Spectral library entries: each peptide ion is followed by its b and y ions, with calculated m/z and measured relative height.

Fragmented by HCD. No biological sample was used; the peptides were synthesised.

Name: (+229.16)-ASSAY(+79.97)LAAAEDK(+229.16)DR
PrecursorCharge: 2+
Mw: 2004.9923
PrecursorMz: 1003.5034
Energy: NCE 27
peaks:
  175.12: 100  # y(1)
  290.15: 5  # y(2)
  301.21: 21  # b(1)
  388.24: 17  # b(2)
  475.27: 10  # b(3)
  546.31: 11  # b(4)
  647.40: 77  # y(3)
  762.43: 21  # y(4)
  789.34: 9  # b(5)
  809.89: 3  # y(12) 2+
  853.40: 18  # y(13) 2+
  891.47: 12  # y(5)
  902.42: 15  # b(6)
  916.45: 31  # b(13) 2+
  962.51: 21  # y(6)
  973.46: 29  # b(7)
  1033.55: 20  # y(7)
  1044.50: 18  # b(8)
  1104.58: 12  # y(8)
  1115.53: 12  # b(9)
  1217.67: 8  # y(9)
  1244.58: 15  # b(10)
  1359.60: 43  # b(11)
  1460.70: 5  # y(10)
  1531.74: 4  # y(11)
  1705.80: 4  # y(13)
  1831.89: 27  # b(13)

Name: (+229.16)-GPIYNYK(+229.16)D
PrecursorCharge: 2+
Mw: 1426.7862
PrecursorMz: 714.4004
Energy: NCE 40
peaks:
  287.19: 100  # b(1)
  384.24: 20  # b(2)
  491.30: 57  # y(2)
  497.33: 91  # b(3)
  647.88: 26  # b(7) 2+
  654.37: 43  # y(3)
  660.39: 61  # b(4)
  768.41: 56  # y(4)
  774.43: 77  # b(5)
  931.47: 68  # y(5)
  937.50: 26  # b(6)
  1141.61: 27  # y(7)

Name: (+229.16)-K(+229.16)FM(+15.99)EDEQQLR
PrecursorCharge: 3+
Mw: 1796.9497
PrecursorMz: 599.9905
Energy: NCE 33
peaks:
  175.12: 100  # y(1)
  288.20: 11  # y(2)
  294.22: 36  # b(1) 2+
  367.75: 29  # b(2) 2+
  416.26: 8  # y(3)
  441.27: 14  # b(3) 2+
  505.79: 18  # b(4) 2+
  544.32: 44  # y(4)
  563.30: 82  # b(5) 2+
  587.43: 5  # b(1)
  627.83: 53  # b(6) 2+
  673.36: 95  # y(5)
  691.85: 61  # b(7) 2+
  755.88: 65  # b(8) 2+
  812.43: 24  # b(9) 2+
  917.43: 21  # y(7)
  1064.47: 3  # y(8)

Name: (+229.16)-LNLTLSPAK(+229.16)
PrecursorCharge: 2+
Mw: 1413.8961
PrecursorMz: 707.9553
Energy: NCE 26
peaks:
  343.25: 53  # b(1)
  376.28: 27  # y(1)
  457.30: 33  # b(2)
  544.37: 100  # y(3)
  570.38: 40  # b(3)
  631.40: 80  # y(4)
  671.43: 47  # b(4)
  744.48: 47  # y(5)
  784.51: 60  # b(5)
  845.53: 60  # y(6)
  871.55: 80  # b(6)
  958.61: 20  # y(7)
  1039.63: 20  # b(8)
  1072.66: 60  # y(8)

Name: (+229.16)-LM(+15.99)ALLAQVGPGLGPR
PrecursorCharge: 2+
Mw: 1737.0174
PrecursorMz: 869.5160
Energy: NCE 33
peaks:
  175.12: 7  # y(1)
  272.17: 6  # y(2)
  329.19: 18  # y(3)
  343.25: 100  # b(1)
  442.28: 3  # y(4)
  490.29: 26  # b(2)
  561.33: 23  # b(3)
  596.35: 25  # y(6)
  653.37: 51  # y(7)
  674.41: 34  # b(4)
  752.44: 28  # y(8)
  787.49: 29  # b(5)
  858.53: 20  # b(6)
  880.50: 34  # y(9)
  951.54: 63  # y(10)
  986.59: 17  # b(7)
  1064.62: 44  # y(11)
  1085.66: 17  # b(8)
  1142.68: 11  # b(9)
  1177.71: 22  # y(12)
  1248.74: 21  # y(13)
  1296.75: 3  # b(11)
  1395.78: 11  # y(14)
  1409.84: 4  # b(12)

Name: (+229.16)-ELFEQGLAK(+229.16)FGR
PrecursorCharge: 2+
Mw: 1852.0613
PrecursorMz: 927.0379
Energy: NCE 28
peaks:
  175.12: 19  # y(1)
  232.14: 20  # y(2)
  359.21: 100  # b(1)
  379.21: 32  # y(3)
  472.30: 72  # b(2)
  553.34: 16  # y(8) 2+
  619.37: 55  # b(3)
  736.47: 27  # y(4)
  747.94: 80  # y(11) 2+
  807.50: 28  # y(5)
  839.98: 28  # b(11) 2+
  876.47: 69  # b(5)
  933.49: 20  # b(6)
  977.61: 39  # y(7)
  1046.57: 12  # b(7)
  1105.67: 50  # y(8)
  1117.61: 10  # b(8)
  1234.71: 22  # y(9)
  1381.78: 25  # y(10)
  1494.86: 20  # y(11)

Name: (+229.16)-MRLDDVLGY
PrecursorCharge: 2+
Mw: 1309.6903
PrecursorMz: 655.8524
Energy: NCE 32
peaks:
  182.08: 14  # y(1)
  239.10: 18  # y(2)
  352.19: 3  # y(3)
  361.21: 1  # b(1)
  373.22: 24  # b(4) 2+
  430.73: 100  # b(5) 2+
  480.26: 28  # b(6) 2+
  517.31: 1  # b(2)
  536.80: 47  # b(7) 2+
  565.32: 33  # b(8) 2+
  745.42: 4  # b(4)
  860.45: 22  # b(5)
  959.52: 15  # b(6)
  1072.60: 11  # b(7)
  1129.62: 6  # b(8)

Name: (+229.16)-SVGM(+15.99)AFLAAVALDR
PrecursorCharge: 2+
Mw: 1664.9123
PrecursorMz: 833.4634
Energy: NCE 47
peaks:
  175.12: 100  # y(1)
  290.15: 8  # y(2)
  317.20: 65  # b(1)
  358.21: 2  # y(7) 2+
  403.23: 11  # y(3)
  416.27: 18  # b(2)
  473.29: 24  # b(3)
  474.27: 15  # y(4)
  573.34: 9  # y(5)
  620.33: 6  # b(4)
  644.37: 8  # y(6)
  691.36: 13  # b(5)
  715.41: 8  # y(7)
  828.49: 4  # y(8)
  838.43: 8  # b(6)
  975.56: 5  # y(9)
  1046.60: 11  # y(10)